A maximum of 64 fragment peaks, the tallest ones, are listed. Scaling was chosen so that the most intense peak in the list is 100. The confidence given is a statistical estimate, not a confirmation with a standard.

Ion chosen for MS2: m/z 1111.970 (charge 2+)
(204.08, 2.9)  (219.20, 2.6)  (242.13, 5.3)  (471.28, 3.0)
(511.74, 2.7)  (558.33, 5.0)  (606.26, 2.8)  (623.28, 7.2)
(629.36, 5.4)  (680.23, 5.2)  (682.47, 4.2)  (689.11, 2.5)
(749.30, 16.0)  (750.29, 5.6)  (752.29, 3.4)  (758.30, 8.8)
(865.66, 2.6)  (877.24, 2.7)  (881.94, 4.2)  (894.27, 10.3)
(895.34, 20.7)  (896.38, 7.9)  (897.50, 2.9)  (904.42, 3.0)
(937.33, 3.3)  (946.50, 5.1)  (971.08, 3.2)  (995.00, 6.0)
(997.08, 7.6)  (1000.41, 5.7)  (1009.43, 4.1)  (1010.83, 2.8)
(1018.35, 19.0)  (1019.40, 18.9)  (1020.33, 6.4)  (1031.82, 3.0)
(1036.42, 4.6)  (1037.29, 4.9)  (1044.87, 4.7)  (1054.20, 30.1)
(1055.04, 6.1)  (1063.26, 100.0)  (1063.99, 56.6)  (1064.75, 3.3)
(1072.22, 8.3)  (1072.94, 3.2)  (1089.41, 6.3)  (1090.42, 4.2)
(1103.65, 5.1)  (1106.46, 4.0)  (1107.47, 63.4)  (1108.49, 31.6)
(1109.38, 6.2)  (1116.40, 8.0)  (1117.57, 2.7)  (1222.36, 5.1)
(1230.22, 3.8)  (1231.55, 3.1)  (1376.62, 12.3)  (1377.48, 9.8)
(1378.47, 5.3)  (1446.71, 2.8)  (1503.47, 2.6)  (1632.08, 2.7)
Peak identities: y2 +GR[Label:13C(6)15N(4)] at 242.13, y4 +TQ at 471.28, y6 +AS at 629.36, y7 +E at 758.30, y8 +H at 895.34, y10 +PD at 1107.47, y13 +PGD at 1376.62, b5 at 623.28, b6 +G at 680.23, b10 at 1116.40, y10-18 at 1089.41, b2-17 at 219.20, b5-17 at 606.26, b7-98 at 749.30, b10-98 at 1018.35, b19-98(2+) at 971.08, prec-98(2+) at 1063.26, b7-98 13C at 750.29, y8 13C at 896.38, y10 13C at 1108.49, b10 13C at 1117.57, y13 13C at 1377.48
What it could be:
- K[Label:13C(6)15N(2)]VEEEGS[Phospho]PGDPDHEASTQGR[Label:13C(6)15N(4)] 0.99
Modified residues: a heavy SILAC label on K1, phosphorylation on S7 and a heavy SILAC label on R20
Bonds covered: 9 of 19
Protein match: Opioid growth factor receptor (OGFR, Q9NZT2)
Position in protein: 309-328
Species: Homo sapiens
Observed mass: 2221.925 Da
Stretches of unproven order: K1-E5, P8-D10, P11-D12, A15-S16, T17-Q18, G19-R20

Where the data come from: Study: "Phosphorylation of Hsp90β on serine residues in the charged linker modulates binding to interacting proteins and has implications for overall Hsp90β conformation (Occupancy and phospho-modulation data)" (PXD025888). Species sampled: Homo sapiens. The measurements were made on Orbitrap Fusion. Low-resolution MS/MS; allow 0.5 m/z on fragment masses.